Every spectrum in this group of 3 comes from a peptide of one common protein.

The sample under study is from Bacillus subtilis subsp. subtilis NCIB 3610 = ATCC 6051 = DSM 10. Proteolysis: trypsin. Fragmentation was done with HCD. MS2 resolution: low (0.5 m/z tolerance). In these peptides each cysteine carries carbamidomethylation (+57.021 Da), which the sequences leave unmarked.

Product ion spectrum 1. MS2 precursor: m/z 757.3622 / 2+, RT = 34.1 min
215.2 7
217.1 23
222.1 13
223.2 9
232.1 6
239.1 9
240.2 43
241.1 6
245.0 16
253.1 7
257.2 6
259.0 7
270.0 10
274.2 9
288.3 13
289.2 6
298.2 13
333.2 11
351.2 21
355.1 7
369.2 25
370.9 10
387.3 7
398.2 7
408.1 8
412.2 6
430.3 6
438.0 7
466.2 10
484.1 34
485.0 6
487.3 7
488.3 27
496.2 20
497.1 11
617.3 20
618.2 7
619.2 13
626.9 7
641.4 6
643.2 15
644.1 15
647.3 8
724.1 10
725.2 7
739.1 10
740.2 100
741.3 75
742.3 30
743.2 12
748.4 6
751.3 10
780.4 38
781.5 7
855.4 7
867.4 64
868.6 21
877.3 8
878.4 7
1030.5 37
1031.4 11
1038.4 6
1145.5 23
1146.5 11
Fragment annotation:
y2 274.2
y3 387.3
y4 488.3
y5 617.3
y6 780.4
y7 867.4
y8 1030.5
y9 1145.5
b2 240.2
b4 484.1
b5 647.3
y2-NH3 257.2
b2-H2O 222.1
b3-H2O 351.2
b4-H2O 466.2
a5 619.2
y3-H2O or b3 369.2
precursor-H2O^2 748.4
b4 M+1 485.0
y5 M+1 618.2
y6 M+1 781.5
y7 M+1 868.6
y8 M+1 1031.4
y9 M+1 1146.5
Proposed peptide: [-17.0265]-QKEDYSYETIVR
How sure: 99%
Not ruled out: nothing close

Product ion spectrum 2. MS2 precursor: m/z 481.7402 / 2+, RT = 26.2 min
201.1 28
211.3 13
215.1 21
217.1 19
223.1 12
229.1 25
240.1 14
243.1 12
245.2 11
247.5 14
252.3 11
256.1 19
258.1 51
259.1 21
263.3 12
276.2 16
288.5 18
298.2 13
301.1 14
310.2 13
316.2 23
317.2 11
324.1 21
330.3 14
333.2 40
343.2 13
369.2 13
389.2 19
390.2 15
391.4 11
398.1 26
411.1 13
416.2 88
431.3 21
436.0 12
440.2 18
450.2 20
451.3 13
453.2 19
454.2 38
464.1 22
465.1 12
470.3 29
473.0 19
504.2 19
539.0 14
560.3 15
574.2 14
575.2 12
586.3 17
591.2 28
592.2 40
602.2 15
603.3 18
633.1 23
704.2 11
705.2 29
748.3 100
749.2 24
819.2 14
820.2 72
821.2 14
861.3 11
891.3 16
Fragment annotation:
y2 333.2
y3 470.3
y4 633.1
y5 748.3
y6 861.3
b2 215.1
y3-NH3 453.2
precursor-H2O^2 473.0
y5 M+1 749.2
Proposed peptide: TIDYHWK
How sure: 98%
Not ruled out: nothing close

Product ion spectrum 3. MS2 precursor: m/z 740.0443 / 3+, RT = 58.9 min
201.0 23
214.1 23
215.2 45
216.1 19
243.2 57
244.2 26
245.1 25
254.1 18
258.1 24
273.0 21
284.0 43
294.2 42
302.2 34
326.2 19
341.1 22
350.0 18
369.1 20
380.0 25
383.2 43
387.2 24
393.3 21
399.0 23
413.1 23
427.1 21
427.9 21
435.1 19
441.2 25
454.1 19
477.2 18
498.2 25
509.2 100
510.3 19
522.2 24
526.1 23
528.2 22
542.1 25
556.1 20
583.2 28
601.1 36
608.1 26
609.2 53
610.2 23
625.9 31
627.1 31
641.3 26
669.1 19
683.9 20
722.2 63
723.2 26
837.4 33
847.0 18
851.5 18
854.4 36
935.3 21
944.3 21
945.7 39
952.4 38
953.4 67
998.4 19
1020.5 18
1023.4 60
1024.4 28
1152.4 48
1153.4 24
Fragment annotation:
y2 294.2
y3 393.3
y4 522.2
y5 609.2
y6 722.2
y7 837.4
y8 952.4
y9 1023.4
y10 1152.4
b2 243.2
b5 601.1
b8 854.4
b9 953.4
b5-H2O 583.2
a2 215.2
b9^2 or y8^2 477.2
y5 M+1 610.2
y6 M+1 723.2
y9 M+1 1024.4
y10 M+1 1153.4
Proposed peptide: IEEQTPVGVLEADDLSEVFK
How sure: 99%
Not ruled out: nothing close

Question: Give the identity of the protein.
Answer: Spore coat protein B (cotB, P07789).

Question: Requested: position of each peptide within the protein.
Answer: IEEQTPVGVLEADDLSEVFK (154-173), QKEDYSYETIVR (359-370), TIDYHWK (371-377).

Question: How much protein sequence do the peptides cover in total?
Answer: The coverage comes to 39 of 380 residues, or 10%.